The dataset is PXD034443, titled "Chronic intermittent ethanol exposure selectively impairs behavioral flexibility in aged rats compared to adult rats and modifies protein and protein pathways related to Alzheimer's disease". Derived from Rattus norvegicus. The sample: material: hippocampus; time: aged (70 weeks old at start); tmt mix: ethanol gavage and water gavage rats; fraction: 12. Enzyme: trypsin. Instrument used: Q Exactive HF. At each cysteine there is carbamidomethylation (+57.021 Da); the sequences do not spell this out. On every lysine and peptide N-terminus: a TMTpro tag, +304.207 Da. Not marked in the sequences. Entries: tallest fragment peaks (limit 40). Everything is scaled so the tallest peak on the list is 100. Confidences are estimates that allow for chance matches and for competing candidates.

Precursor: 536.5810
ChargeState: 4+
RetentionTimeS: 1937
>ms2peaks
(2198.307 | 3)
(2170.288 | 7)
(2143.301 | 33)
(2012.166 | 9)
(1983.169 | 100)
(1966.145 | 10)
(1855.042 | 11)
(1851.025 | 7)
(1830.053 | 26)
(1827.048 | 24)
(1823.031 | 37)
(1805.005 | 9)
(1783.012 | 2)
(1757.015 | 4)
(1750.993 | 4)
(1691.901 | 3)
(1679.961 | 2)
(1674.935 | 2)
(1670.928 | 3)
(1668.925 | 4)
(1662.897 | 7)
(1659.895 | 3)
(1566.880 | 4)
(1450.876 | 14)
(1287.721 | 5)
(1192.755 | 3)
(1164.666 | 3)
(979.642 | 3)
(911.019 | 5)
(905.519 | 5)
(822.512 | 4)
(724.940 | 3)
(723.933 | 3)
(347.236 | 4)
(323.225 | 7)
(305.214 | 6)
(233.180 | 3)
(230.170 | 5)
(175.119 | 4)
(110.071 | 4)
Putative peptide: IKEVNETNKR (90%)
Modifications: only the fixed ones
Elemental formula: C75[13C]21H166N20[15N]6O27
Monoisotopic mass: 2142.2942 Da
Error: +0.3 ppm
Intensity explained: 14%
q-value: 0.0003
Species: Rattus norvegicus
Interpreted peaks: p at 2143.301 | tag ion at 305.214 | y4 at 822.512 | y1 at 175.119 | b3 at 979.642 | y7 at 1164.666 | b5 at 1192.755